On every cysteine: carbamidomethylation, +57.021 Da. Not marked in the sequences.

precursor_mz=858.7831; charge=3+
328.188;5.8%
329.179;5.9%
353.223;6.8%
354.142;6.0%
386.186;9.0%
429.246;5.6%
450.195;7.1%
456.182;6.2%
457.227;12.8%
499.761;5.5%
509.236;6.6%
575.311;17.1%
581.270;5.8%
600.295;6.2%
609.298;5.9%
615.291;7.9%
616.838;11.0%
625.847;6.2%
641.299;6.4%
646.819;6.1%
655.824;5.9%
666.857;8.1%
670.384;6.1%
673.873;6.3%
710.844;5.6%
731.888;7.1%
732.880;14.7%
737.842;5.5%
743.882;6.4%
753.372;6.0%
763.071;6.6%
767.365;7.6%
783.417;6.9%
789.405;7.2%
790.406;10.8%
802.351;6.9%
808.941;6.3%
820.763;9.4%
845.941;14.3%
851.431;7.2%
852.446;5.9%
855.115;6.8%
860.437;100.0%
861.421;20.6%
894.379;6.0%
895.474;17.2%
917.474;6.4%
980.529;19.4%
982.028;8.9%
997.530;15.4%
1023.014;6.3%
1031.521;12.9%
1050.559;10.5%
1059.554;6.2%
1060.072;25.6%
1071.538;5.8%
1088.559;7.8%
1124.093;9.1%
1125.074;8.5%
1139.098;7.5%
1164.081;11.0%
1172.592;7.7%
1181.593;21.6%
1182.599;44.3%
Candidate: LVDEGTGIVLN[+0.9840]THNIPYGSSIFVK
Estimated confidence: medium
Runners-up: LVDEGTGIVLNTHN[+0.9840]IPYGSSIFVK - very low
Annotated peaks (top candidate):
m/z 997.53: y9
m/z 731.89: y13^2+
m/z 845.94: y15^2+
m/z 895.47: y16^2+
m/z 980.53: y18^2+
m/z 1059.55: y20^2+
m/z 1124.09: y21^2+
m/z 1181.59: y22^2+
m/z 328.19: b3
m/z 457.23: b4
m/z 615.29: b6
m/z 732.88: b14^2+
m/z 789.41: b15^2+
m/z 1050.56: y20-H2O^2+
m/z 1172.59: y22-H2O^2+
m/z 329.18: internal-GTGI
m/z 354.14: internal-N[+0.9840]TH

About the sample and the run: Derived from Flavobacterium sp. F52. The sample: strain: DSM2064 (UW101); material: whole cells; medium: minimal A medium with glucose. Peptides were generated by digestion with trypsin. The instrument in this experiment was Orbitrap Fusion.